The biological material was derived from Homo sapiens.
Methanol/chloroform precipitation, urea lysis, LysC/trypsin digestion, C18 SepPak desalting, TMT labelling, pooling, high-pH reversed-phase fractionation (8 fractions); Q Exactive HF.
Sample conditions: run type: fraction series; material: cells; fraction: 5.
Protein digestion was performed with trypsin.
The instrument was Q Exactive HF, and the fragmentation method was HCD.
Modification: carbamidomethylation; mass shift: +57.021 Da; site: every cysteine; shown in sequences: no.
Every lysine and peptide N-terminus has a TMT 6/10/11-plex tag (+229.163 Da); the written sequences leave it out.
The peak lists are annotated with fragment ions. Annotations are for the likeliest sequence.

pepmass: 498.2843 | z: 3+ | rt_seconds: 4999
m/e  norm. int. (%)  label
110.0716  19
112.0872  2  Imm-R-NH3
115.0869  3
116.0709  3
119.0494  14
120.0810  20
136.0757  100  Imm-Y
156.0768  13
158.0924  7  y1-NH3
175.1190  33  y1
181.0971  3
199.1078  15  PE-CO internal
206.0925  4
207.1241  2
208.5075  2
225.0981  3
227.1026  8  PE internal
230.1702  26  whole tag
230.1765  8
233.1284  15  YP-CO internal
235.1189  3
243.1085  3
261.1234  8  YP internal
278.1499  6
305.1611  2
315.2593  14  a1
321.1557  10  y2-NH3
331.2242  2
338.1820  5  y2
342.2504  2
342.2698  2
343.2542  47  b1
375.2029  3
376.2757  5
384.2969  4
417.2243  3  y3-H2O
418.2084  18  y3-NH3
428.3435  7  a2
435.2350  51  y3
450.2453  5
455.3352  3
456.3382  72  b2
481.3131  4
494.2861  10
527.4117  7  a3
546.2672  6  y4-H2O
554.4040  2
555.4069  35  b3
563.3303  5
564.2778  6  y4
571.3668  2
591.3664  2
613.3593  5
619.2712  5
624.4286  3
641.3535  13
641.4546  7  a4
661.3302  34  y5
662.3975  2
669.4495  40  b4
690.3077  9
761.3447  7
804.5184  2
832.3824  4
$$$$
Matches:
- LLVNYPEPYR, near certain
Modified residues: only the fixed ones
Monoisotopic mass: 1491.8289 Da
Precursor mass error: +1.5 ppm
Explained intensity: 73%
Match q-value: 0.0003
Taxon: Homo sapiens
Neutral mass: 1491.831 Da
Stretches of unproven order: none